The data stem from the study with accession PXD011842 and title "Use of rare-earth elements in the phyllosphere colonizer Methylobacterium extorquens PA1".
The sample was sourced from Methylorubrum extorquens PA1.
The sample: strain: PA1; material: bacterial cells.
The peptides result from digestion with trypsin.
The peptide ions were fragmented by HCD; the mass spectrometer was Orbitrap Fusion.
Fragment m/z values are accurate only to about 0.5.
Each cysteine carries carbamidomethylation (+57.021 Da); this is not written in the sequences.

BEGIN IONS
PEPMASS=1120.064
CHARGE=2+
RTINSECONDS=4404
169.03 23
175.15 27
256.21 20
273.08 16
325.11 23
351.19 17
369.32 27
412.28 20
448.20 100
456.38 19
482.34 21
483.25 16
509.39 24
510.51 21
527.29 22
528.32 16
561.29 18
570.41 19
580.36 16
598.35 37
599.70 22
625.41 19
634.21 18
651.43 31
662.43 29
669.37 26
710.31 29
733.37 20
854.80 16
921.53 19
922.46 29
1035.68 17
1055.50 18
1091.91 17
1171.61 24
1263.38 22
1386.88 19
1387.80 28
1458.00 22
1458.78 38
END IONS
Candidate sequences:
- ASPASLAALANTSYSTATISADR (99%)
Modifications: none
Theoretical neutral mass: 2238.1128 Da
Explained intensity: 49%
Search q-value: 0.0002
Fragment matches: 175.15 is y1, 256.21 is b3, 273.08 is y2-NH3, 448.20 is y4, 509.39 is b6-H2O, 527.29 is b6, 561.29 is y5, 570.41 is a7, 580.36 is b7-H2O, 598.35 is b7, 651.43 is b8-H2O, 662.43 is y6, 669.37 is b8, 733.37 is y7, 921.53 is y9, 1171.61 is y11, 1387.80 is b15-H2O